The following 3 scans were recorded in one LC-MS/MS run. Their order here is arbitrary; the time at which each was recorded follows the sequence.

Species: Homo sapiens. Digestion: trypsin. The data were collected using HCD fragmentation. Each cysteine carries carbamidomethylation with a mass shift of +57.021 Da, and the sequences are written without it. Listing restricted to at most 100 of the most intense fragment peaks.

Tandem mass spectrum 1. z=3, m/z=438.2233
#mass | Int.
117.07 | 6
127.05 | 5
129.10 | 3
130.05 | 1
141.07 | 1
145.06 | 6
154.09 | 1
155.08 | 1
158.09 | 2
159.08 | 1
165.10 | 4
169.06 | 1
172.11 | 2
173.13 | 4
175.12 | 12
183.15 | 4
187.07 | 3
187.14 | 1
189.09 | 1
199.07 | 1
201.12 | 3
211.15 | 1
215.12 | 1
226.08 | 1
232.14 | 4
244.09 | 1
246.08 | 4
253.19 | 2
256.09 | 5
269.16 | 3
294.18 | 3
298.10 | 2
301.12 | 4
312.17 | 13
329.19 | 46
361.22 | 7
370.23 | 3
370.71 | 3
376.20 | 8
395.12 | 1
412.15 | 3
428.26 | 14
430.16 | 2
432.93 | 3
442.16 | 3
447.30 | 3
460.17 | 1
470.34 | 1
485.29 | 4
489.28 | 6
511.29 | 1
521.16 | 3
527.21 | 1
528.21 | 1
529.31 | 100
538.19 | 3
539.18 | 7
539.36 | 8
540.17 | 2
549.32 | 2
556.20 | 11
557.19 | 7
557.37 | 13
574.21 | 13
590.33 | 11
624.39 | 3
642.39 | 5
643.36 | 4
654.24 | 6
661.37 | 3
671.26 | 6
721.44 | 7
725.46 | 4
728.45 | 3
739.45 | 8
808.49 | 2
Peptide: GSEGENPLTVPGR (high, 99%)
Ions assigned: 175.12 y1, 232.14 y2, 329.19 y3, 165.10 y3 2+, 428.26 y4, 529.31 y5, 642.39 y6, 739.45 y7, 370.23 y7 2+, 145.06 b2, 460.17 b5, 574.21 b6, 671.26 b7, 158.09 y1-NH3, 215.12 y2-NH3, 312.17 y3-NH3, 624.39 y6-H2O, 721.44 y7-H2O, 361.22 y7-H2O 2+, 127.05 b2-H2O, 256.09 b3-H2O, 442.16 b5-H2O, 556.20 b6-H2O, 654.24 b7-NH3, 117.07 a2, 155.08 int. PG, 159.08 int. EG-CO, 169.06 int. EG-H2O, 173.13 int. TV-CO, 183.15 int. PL-CO, 187.07 int. EG, 201.12 int. TV, 211.15 int. PL, 226.08 int. EN-H2O, 244.09 int. EN, 301.12 int. GEN, 430.16 int. EGEN
tR = 33.6 min

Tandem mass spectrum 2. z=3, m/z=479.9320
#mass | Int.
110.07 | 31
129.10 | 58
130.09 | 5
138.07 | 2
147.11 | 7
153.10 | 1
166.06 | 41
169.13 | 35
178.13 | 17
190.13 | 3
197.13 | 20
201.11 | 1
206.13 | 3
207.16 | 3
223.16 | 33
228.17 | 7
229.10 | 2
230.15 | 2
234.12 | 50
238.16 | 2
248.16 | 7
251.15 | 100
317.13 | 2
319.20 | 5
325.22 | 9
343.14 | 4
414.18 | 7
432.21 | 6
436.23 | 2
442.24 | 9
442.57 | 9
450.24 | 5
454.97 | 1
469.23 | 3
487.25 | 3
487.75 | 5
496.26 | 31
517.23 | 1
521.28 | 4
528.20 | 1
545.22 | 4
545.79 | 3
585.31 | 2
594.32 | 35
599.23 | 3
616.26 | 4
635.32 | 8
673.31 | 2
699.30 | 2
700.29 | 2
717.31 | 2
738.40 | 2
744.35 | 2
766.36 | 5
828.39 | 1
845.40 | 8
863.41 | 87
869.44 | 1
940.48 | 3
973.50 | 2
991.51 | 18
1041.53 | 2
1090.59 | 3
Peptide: LHPVKPMNAMATK (high, 99%)
Ions assigned: 147.11 y1, 248.16 y2, 319.20 y3, 450.24 y4, 521.28 y5, 635.32 y6, 766.36 y7, 863.41 y8, 432.21 y8 2+, 991.51 y9, 496.26 y9 2+, 1090.59 y10, 545.79 y10 2+, 594.32 y11 2+, 442.24 y12 3+, 251.15 b2, 129.10 y1-H2O, 130.09 y1-NH3, 230.15 y2-H2O, 845.40 y8-H2O, 973.50 y9-H2O, 487.25 y9-H2O 2+, 487.75 y9-NH3 2+, 585.31 y11-H2O 2+, 223.16 a2, 169.13 int. PV-CO, 197.13 int. PV, 201.11 int. PM-CO, 228.17 int. VK, 229.10 int. PM, 317.13 int. MNA, 325.22 int. PVK, 343.14 int. PMN, 414.18 int. PMNA, 545.22 int. PMNAM, 616.26 int. PMNAMA, 110.07 H immonium, 442.57 y12 3+ isotope
tR = 28.6 min

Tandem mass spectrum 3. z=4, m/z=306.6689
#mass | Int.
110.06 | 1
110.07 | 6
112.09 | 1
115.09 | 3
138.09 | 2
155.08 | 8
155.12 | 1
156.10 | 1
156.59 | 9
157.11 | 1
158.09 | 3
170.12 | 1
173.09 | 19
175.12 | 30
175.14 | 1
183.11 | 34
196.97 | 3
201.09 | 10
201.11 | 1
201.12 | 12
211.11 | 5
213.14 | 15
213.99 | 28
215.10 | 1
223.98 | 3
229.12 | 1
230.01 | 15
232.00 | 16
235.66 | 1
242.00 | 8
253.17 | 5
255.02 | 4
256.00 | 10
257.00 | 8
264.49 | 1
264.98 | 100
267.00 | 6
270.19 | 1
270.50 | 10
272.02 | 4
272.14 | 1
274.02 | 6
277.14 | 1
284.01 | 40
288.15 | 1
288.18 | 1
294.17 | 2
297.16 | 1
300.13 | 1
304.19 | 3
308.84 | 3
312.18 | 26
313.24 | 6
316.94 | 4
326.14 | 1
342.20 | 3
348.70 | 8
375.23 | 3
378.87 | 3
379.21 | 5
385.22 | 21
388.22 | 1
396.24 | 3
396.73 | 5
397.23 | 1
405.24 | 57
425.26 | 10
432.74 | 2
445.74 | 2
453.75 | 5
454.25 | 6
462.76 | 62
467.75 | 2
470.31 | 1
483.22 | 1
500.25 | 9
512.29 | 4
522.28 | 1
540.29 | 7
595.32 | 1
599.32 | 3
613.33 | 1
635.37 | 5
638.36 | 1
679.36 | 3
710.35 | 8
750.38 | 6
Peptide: AEVDLRDLHR (high, 99%)
Ions assigned: 175.12 y1, 312.18 y2, 156.59 y2 2+, 425.26 y3, 213.14 y3 2+, 540.29 y4, 348.70 y5 2+, 405.24 y6 2+, 270.50 y6 3+, 462.76 y7 2+, 308.84 y7 3+, 512.29 y8 2+, 201.09 b2, 157.11 y1-H2O, 158.09 y1-NH3, 294.17 y2-H2O, 522.28 y4-H2O, 679.36 y5-NH3, 396.24 y6-H2O 2+, 396.73 y6-NH3 2+, 453.75 y7-H2O 2+, 454.25 y7-NH3 2+, 173.09 a2, 201.12 int. EV-CO, 211.11 int. EV-H2O, 215.10 int. VD, 229.12 int. EV, 270.19 int. LR, 272.14 int. RD, 385.22 int. DLR, 500.25 int. DLRD, 110.07 H immonium, 112.09 R-NH3 immonium
tR = 32.4 min